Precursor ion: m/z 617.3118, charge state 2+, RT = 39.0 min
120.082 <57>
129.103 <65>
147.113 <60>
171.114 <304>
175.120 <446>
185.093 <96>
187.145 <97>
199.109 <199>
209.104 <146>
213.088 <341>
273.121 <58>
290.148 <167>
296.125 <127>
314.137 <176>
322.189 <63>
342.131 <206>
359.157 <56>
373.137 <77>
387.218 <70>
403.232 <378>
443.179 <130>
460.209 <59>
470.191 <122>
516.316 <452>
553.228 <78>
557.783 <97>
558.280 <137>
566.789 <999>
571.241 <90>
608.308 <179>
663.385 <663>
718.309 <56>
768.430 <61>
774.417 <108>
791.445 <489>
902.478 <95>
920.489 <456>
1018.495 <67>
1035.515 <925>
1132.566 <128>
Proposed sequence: TPDEQFILDR (prob. 0.99)
Modified residues: none; Elemental formula: C54H84N14O19; Theoretical neutral mass: 1232.6037 Da; Error: +4.3 ppm; Species: Homo sapiens
Annotated peaks: 175.120: y_1, 290.148: y_2, 403.232: y_3, 516.316: y_4, 663.385: y_5, 791.445: y_6, 920.489: y_7, 1035.515: y_8, 1132.566: y_9, 566.789: y_9(2+), 199.109: b_2, 314.137: b_3, 443.179: b_4, 571.241: b_5, 718.309: b_6, 273.121: y_2-NH3, 774.417: y_6-NH3, 387.218: y_6-H2O(2+), 902.478: y_7-H2O, 1018.495: y_8-NH3, 557.783: y_9-H2O(2+), 558.280: y_9-NH3(2+), 296.125: b_3-H2O, 553.228: b_5-H2O, 171.114: a_2, 608.308: prec-H2O(2+), 185.093: int. PD-CO, 213.088: int. PD, 342.131: int. PDE, 373.137: int. DEQ, 470.191: int. PDEQ, 120.082: F immonium

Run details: The origin of the sample is Homo sapiens. Method used for fragmentation: HCD.